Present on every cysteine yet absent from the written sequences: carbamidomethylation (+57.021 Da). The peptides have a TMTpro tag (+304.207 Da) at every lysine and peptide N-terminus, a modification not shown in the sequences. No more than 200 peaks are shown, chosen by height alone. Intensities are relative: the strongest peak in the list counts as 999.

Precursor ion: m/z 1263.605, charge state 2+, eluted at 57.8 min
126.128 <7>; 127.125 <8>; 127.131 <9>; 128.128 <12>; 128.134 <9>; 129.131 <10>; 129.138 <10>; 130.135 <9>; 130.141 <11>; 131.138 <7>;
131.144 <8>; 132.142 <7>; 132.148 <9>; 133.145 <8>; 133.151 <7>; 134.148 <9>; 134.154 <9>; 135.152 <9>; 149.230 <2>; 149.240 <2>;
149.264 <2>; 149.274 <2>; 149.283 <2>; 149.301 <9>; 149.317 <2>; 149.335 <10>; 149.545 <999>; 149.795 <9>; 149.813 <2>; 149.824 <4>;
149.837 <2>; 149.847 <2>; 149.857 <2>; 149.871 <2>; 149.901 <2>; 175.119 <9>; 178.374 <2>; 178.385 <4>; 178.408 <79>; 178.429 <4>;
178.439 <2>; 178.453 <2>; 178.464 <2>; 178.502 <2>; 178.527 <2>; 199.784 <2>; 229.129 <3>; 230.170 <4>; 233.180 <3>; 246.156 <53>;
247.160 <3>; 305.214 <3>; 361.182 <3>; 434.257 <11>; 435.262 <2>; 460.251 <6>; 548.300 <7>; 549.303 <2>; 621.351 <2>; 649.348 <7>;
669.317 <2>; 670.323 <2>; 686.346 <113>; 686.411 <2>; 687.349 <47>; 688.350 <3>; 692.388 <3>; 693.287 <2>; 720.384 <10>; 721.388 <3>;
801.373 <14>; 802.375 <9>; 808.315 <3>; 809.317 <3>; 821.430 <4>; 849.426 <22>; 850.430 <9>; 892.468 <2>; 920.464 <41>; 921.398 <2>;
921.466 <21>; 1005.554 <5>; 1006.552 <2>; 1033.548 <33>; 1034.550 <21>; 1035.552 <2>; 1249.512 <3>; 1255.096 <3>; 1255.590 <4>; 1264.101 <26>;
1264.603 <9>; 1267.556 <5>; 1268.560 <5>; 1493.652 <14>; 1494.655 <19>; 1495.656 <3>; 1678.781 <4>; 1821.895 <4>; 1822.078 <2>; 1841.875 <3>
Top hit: ENTAEALPEGFFDDPEVDAR (good, 90%)
PTMs: only the fixed ones; Calculated monoisotopic mass: 2525.1883 Da; Backbone bonds with an ion: 14 of 19; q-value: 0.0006; Source protein: Zinc finger protein 830 (ZNF830, Q96NB3); Protein positions: 240-259; Organism: Homo sapiens; Residues the ladder does not order: P8-E9, G10-D13, P15-E16
Ion assignments: 126.128 reporter, 127.125 reporter, 127.131 reporter, 128.128 reporter, 128.134 reporter, 129.131 reporter, 129.138 reporter, 130.135 reporter, 130.141 reporter, 131.138 reporter, 131.144 reporter, 132.142 reporter, 132.148 reporter, 133.145 reporter, 133.151 reporter, 134.148 reporter, 134.154 reporter, 135.152 reporter, 175.119 y1, 229.129 y2-NH3, 246.156 y2, 247.160 y2 isotope, 305.214 intact tag, 361.182 y3, 434.257 b1, 435.262 b1 isotope, 460.251 y4, 548.300 b2, 549.303 b2 isotope, 621.351 a3, 649.348 b3, 669.317 y6-NH3, 686.346 y6, 687.349 y6 isotope, 688.350 y6 2nd isotope, 692.388 a4, 693.287 int(PEGFFD), 720.384 b4, 721.388 b4 isotope, 801.373 y7, 802.375 y7 isotope, 821.430 a5, 849.426 b5, 850.430 b5 isotope, 892.468 a6, 920.464 b6, 921.466 b6 isotope, 1005.554 a7, 1006.552 a7 isotope, 1033.548 b7, 1034.550 b7 isotope, 1035.552 b7 2nd isotope, 1255.096 precursor-NH3++, 1255.590 precursor-NH3++ isotope, 1267.556 y11, 1268.560 y11 isotope, 1493.652 y13, 1494.655 y13 isotope, 1495.656 y13 2nd isotope

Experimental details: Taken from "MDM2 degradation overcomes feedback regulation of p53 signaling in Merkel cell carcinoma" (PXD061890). Derived from Homo sapiens. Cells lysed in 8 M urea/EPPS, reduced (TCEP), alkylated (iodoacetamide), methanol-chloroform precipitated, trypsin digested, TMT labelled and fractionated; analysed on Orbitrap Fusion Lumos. The proteins had been digested by trypsin. Instrument and fragmentation method: Orbitrap Fusion Lumos, HCD.